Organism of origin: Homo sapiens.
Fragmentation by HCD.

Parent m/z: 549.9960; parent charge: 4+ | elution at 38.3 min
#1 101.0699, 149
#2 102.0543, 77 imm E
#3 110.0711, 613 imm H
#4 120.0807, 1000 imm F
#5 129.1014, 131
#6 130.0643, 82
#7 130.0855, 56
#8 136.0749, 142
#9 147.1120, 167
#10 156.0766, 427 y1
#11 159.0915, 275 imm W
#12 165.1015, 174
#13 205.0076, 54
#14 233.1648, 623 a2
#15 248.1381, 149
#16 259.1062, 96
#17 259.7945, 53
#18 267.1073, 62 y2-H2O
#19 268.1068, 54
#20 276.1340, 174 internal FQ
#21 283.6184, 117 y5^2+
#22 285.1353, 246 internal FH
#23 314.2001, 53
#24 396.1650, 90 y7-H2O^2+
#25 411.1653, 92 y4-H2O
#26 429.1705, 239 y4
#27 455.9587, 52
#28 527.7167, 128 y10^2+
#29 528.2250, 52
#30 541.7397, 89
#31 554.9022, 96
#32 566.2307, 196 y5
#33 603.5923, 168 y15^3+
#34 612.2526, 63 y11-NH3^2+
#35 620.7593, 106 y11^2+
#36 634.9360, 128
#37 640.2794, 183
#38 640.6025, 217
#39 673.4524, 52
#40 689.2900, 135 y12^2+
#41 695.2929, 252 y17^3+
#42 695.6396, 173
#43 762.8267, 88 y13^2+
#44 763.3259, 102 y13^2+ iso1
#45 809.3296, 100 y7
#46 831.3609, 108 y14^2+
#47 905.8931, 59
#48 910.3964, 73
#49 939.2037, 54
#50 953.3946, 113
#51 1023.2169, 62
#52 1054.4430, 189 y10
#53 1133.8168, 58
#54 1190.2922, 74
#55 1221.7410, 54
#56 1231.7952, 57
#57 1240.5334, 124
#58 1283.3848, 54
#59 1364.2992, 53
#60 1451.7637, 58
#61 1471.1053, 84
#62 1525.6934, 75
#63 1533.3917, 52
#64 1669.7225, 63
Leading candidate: LFQFHFHWGSTNEHGSEH - 99%
Modifications: none
Formula: C101H129N29O28
Calculated monoisotopic mass: 2195.9562 Da
Error: -0.6 ppm
Share of listed intensity explained: 61%
Measured neutral mass: 2195.955 Da
Stretches of unproven order: F2-Q3, G9-T11, N12-E13, G15-E17